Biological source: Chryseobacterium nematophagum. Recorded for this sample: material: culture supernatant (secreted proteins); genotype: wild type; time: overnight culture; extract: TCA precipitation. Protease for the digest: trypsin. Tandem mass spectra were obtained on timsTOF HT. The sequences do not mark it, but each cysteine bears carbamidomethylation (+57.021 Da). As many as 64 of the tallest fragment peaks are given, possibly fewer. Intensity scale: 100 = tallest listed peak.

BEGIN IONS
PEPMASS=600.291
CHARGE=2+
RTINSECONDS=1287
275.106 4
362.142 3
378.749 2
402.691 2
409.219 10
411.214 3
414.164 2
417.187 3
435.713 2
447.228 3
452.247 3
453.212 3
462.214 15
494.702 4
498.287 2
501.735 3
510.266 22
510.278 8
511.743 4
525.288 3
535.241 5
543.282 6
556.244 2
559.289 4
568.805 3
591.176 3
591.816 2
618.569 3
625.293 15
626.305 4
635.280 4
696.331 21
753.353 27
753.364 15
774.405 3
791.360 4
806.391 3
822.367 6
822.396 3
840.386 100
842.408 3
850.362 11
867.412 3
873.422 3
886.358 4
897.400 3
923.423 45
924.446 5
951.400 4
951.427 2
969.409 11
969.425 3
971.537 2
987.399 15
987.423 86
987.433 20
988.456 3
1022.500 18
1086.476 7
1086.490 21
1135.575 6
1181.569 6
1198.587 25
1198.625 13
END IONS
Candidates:
- IVM[Oxidation]SGADTYAR (confidence 99%)
Mods: oxidation on M3
Formula: C50H82N14O18S
Monoisotopic mass: 1198.5652 Da
Share of listed intensity explained: 57%
Backbone bonds with an ion: 8 of 10
Species: Chryseobacterium nematophagum
Precursor neutral mass: 1198.567 Da
Stretches of unproven order: Y9-R11
Interpreted peaks: 409.219: y3 +YAR; 510.266: y4 +T; 625.293: y5 +D; 696.331: y6 +A; 753.353: y7 +G; 840.386: y8 +S; 987.423: y9 +M[Oxidation]; 1086.490: y10 +V; 447.228: b4; 791.360: b8; 822.367: y8-H2O; 923.423: y9-CH4SO; 969.409: y9-H2O